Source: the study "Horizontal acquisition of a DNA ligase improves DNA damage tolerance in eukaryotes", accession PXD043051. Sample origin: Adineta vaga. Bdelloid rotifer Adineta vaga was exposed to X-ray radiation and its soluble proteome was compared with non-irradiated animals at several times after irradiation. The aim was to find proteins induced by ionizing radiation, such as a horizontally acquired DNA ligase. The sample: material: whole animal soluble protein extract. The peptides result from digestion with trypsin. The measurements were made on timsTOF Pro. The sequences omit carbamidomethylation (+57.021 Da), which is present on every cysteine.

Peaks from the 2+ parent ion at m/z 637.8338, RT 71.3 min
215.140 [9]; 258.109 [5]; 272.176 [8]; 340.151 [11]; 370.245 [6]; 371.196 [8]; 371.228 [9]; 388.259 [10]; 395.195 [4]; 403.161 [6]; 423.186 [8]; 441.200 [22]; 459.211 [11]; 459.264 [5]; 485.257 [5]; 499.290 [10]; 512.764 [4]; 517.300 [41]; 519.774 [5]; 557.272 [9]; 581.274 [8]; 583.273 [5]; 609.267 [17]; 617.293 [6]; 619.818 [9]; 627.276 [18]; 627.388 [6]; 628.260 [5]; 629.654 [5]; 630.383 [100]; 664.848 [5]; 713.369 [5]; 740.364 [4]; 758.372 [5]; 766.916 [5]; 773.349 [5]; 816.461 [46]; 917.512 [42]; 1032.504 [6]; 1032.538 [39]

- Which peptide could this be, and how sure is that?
  ELDTWIEQLK
Confidence: high, 99%
Competing matches: none found

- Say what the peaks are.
  * 388.26 = y3
* 517.30 = y4
* 630.38 = y5
* 816.46 = y6
* 917.51 = y7
* 459.26 = y7++
* 1032.54 = y8
* 459.21 = b4
* 758.37 = b6
* 370.25 = y3-H2O
* 371.23 = y3-NH3
* 499.29 = y4-H2O
* 340.15 = b3-H2O
* 441.20 = b4-H2O
* 627.28 = b5-H2O
* 740.36 = b6-H2O
* 215.14 = a2
* 258.11 = int EQ
* 371.20 = int IEQ
* 403.16 = int DTW
* 557.27 = int WIEQ

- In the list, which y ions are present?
  y3, y4, y5, y6, y7 and y8.

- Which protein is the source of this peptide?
  Serine/threonine-protein phosphatase (EDS130_LOCUS4463, A0A813SA87, Adineta ricciae), residues 20 to 29 (not unique: other genes encoding it, 7).

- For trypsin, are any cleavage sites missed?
  None.